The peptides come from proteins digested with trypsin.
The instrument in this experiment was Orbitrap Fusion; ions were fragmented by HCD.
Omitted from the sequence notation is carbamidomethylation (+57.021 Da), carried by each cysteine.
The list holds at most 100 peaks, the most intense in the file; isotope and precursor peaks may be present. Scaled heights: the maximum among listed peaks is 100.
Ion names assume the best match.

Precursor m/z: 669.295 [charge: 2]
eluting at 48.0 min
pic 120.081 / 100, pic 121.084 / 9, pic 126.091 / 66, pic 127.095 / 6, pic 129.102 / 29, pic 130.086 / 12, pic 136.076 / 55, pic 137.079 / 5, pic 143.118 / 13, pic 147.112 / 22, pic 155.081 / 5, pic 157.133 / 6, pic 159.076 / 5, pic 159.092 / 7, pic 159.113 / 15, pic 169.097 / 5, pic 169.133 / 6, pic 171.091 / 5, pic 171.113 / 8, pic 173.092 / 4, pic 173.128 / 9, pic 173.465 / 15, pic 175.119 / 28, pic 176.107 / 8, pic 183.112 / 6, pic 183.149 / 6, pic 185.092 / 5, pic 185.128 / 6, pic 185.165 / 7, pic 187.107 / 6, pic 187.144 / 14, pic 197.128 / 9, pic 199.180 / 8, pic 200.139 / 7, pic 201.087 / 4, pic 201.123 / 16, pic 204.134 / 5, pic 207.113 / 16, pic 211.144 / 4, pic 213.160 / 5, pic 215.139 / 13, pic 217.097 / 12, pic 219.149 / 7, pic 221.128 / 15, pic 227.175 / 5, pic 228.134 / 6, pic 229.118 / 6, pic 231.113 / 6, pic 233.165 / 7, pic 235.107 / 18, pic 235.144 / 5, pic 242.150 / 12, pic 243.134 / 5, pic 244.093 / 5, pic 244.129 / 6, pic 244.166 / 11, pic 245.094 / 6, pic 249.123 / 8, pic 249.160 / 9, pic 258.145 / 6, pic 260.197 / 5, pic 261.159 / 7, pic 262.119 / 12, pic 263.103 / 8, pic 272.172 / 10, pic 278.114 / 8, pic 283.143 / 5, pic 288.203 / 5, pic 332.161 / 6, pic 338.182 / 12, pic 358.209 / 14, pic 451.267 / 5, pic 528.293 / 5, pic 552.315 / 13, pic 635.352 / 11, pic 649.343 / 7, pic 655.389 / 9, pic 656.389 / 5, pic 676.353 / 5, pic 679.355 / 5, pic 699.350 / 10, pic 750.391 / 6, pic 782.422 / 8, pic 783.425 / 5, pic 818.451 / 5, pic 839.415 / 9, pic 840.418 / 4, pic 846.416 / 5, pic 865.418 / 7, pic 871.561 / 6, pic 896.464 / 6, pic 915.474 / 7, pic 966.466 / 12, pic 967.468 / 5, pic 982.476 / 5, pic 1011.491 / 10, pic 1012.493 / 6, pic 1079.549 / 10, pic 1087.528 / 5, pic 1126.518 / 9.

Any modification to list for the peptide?
Reportable modification: yes; oxidation on M6.

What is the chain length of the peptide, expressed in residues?
It contains 10 residues.

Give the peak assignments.
y1 175.119
y2 338.182
y3 451.267
y4 552.315
y5 699.350
y6 846.416
b2 263.103
y5-CH4SO 635.352
y6-CH4SO 782.422
y7-CH4SO 896.464
y8-CH4SO 1011.491
y9-CH4SO 1126.518
b2-H2O 245.094
a2 235.107
imm. F 120.081
imm. Y 136.076
imm. F iso1 121.084
imm. Y iso1 137.079
y6-CH4SO iso1 783.425
y8-CH4SO iso1 1012.493

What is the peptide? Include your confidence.
FDDNFM[+15.9949]TLYR
Confidence in the match: near certain

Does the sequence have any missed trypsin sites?
Zero missed sites.

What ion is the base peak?
Peak m/z 120.081 -> imm. F: the immonium ion of phenylalanine.

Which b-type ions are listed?
b2.

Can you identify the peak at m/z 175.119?
The annotation at m/z 175.119 is y1, which stands for the last residue (R), charge 1+.